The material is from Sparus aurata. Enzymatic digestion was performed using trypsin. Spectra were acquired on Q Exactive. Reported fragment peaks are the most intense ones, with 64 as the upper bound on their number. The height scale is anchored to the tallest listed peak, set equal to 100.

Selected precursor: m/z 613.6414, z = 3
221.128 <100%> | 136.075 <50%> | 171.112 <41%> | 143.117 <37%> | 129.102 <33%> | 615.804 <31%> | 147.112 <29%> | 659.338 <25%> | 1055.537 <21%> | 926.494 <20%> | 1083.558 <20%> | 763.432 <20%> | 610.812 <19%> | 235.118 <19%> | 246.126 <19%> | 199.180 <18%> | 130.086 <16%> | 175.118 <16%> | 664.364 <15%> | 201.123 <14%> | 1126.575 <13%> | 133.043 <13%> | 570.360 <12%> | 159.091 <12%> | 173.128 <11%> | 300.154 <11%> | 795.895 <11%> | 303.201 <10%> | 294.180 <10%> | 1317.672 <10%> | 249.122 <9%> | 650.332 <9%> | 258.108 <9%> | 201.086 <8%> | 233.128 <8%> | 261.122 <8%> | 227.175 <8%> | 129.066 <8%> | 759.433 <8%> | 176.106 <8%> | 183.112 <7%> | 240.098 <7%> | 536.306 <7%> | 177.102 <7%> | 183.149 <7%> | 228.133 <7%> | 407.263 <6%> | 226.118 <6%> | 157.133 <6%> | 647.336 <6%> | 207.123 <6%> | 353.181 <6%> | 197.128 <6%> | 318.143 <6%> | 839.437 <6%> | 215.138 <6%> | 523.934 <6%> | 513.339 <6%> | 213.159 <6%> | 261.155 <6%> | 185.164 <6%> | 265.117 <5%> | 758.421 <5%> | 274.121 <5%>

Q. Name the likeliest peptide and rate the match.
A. TFC(cam)IPHGGGGPGMGPIGVK
Match confidence: 99%

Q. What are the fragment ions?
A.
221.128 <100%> [a2] | 136.075 <50%> [unknown] | 171.112 <41%> [unknown] | 143.117 <37%> [unknown] | 129.102 <33%> [y1-H2O] | 615.804 <31%> [unknown] | 147.112 <29%> [y1] | 659.338 <25%> [y15++] | 1055.537 <21%> [unknown] | 926.494 <20%> [unknown] | 1083.558 <20%> [y13] | 763.432 <20%> [unknown] | 610.812 <19%> [y14++] | 235.118 <19%> [unknown] | 246.126 <19%> [unknown] | 199.180 <18%> [unknown] | 130.086 <16%> [y1-NH3] | 175.118 <16%> [unknown] | 664.364 <15%> [unknown] | 201.123 <14%> [unknown] | 1126.575 <13%> [unknown] | 133.043 <13%> [immonium C(cam)] | 570.360 <12%> [y6] | 159.091 <12%> [unknown] | 173.128 <11%> [unknown] | 300.154 <11%> [unknown] | 795.895 <11%> [y17++] | 303.201 <10%> [y3] | 294.180 <10%> [unknown] | 1317.672 <10%> [y15] | 249.122 <9%> [b2] | 650.332 <9%> [unknown] | 258.108 <9%> [unknown] | 201.086 <8%> [unknown] | 233.128 <8%> [unknown] | 261.122 <8%> [unknown] | 227.175 <8%> [unknown] | 129.066 <8%> [unknown] | 759.433 <8%> [unknown] | 176.106 <8%> [unknown] | 183.112 <7%> [unknown] | 240.098 <7%> [unknown] | 536.306 <7%> [unknown] | 177.102 <7%> [unknown] | 183.149 <7%> [unknown] | 228.133 <7%> [unknown] | 407.263 <6%> [unknown] | 226.118 <6%> [unknown] | 157.133 <6%> [unknown] | 647.336 <6%> [unknown] | 207.123 <6%> [unknown] | 353.181 <6%> [unknown] | 197.128 <6%> [unknown] | 318.143 <6%> [unknown] | 839.437 <6%> [unknown] | 215.138 <6%> [unknown] | 523.934 <6%> [unknown] | 513.339 <6%> [y5] | 213.159 <6%> [unknown] | 261.155 <6%> [unknown] | 185.164 <6%> [unknown] | 265.117 <5%> [unknown] | 758.421 <5%> [y8] | 274.121 <5%> [unknown]
Likely interfering peptide: VAEYVQELFK (2+, m/z 613.33): b2 171.112, y2 294.180, b3 300.154, y3 407.263, y4 536.306, y5 664.364, y6 763.432, y7 926.494, y8 1055.537, y9 1126.575